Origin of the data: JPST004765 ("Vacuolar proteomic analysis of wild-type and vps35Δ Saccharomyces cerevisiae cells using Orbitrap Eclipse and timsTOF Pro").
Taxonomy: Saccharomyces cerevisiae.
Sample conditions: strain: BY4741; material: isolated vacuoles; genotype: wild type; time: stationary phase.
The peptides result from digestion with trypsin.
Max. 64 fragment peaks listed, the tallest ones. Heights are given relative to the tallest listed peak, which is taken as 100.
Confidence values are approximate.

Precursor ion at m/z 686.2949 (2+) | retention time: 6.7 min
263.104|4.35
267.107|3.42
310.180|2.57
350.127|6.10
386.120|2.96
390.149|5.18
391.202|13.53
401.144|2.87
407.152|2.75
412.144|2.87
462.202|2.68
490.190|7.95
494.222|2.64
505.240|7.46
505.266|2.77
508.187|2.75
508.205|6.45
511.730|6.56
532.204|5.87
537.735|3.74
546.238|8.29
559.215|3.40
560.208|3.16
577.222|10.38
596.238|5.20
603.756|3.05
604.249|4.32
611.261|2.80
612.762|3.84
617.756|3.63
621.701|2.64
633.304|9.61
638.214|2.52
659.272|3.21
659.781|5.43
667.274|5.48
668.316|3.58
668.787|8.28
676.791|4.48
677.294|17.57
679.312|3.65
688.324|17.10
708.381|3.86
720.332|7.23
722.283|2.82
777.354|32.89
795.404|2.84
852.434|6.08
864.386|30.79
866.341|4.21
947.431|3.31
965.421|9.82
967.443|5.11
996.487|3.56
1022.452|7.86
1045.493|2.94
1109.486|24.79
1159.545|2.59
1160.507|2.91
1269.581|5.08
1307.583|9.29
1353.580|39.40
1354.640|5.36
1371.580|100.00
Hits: {"FDSGTSGSQNM[Oxidation]PK": 0.99}
Mods: oxidation on M11
Error: -1.5 ppm
Explained intensity: 61%
Backbone bonds with an ion: 10 of 12
Protein: Protein HBT1 (HBT1, Q07653)
Neutral mass: 1370.575 Da
Order not fixed by the main ion series: M11-K13
Annotated peaks:
263.104|4.35 [b2]
267.107|3.42 [?]
310.180|2.57 [?]
350.127|6.10 [?]
386.120|2.96 [?]
390.149|5.18 [?]
391.202|13.53 [y3]
401.144|2.87 [?]
407.152|2.75 [b4]
412.144|2.87 [?]
462.202|2.68 [?]
490.190|7.95 [b5-H2O]
494.222|2.64 [?]
505.240|7.46 [y4]
505.266|2.77 [?]
508.187|2.75 [?]
508.205|6.45 [b5]
511.730|6.56 [y10++]
532.204|5.87 [?]
537.735|3.74 [?]
546.238|8.29 [y11-H2O++]
559.215|3.40 [?]
560.208|3.16 [?]
577.222|10.38 [b6-H2O]
596.238|5.20 [?]
603.756|3.05 [y12-H2O++]
604.249|4.32 [y12-NH3++]
611.261|2.80 [?]
612.762|3.84 [y12++]
617.756|3.63 [?]
621.701|2.64 [?]
633.304|9.61 [y5]
638.214|2.52 [?]
659.272|3.21 [?]
659.781|5.43 [?]
667.274|5.48 [?]
668.316|3.58 [?]
668.787|8.28 [?]
676.791|4.48 [?]
677.294|17.57 [parent-H2O++]
679.312|3.65 [?]
688.324|17.10 [?]
708.381|3.86 [?]
720.332|7.23 [y6]
722.283|2.82 [?]
777.354|32.89 [y7]
795.404|2.84 [?]
852.434|6.08 [?]
864.386|30.79 [y8]
866.341|4.21 [?]
947.431|3.31 [y9-H2O]
965.421|9.82 [y9]
967.443|5.11 [?]
996.487|3.56 [?]
1022.452|7.86 [y10]
1045.493|2.94 [y11-CH4SO]
1109.486|24.79 [y11]
1159.545|2.59 [?]
1160.507|2.91 [y12-CH4SO]
1269.581|5.08 [?]
1307.583|9.29 [?]
1353.580|39.40 [?]
1354.640|5.36 [?]
1371.580|100.00 [parent]